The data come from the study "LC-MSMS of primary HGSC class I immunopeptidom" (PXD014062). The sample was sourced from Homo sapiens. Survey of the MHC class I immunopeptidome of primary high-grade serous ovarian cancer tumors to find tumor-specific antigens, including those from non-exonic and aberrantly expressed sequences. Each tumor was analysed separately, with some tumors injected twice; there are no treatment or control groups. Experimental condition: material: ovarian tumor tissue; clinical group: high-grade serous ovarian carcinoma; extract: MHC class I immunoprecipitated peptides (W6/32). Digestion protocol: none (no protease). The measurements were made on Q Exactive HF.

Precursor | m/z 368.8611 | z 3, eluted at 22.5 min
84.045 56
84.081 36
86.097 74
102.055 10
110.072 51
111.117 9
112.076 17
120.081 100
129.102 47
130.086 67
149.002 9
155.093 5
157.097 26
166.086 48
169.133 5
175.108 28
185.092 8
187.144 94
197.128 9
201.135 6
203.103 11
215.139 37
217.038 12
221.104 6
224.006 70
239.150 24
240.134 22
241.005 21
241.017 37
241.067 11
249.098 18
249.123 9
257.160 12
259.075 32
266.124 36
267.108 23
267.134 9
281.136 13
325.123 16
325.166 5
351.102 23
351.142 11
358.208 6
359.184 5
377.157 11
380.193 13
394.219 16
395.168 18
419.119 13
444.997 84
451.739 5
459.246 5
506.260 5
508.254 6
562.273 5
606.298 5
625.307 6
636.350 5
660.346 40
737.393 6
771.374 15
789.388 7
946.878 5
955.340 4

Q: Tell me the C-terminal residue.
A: Phenylalanine, written F.

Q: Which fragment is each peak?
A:
- 84.05: immonium E-H2O
- 84.08: immonium K-NH3
- 86.10: immonium L/I
- 102.06: immonium E
- 110.07: immonium H
- 120.08: immonium F
- 166.09: y(1)
- 175.11: a(2)
- 185.09: b(2)-H2O
- 203.10: b(2)
- 249.12: y(2)-H2O
- 267.13: y(2)
- 358.21: int QKT
- 377.16: int EHQ-H2O
- 380.19: int LEH
- 394.22: int HQK
- 395.17: int EHQ
- 451.74: y(7)^2+
- 506.26: y(4)-NH3
- 508.25: int LEHQ
- 660.35: y(5)
- 771.37: y(6)-H2O
- 789.39: y(6)

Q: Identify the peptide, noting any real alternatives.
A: TTLEHQKTF
Est. probability: 99%

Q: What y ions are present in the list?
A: y1, y2, y5, y6 and y7.

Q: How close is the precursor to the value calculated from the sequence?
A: Against the calculated m/z of 368.8610, the error is +0.3 ppm.

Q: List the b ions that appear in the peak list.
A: b2.

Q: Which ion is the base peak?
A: Peak at m/z 120.081, assigned immonium F: the immonium ion of phenylalanine.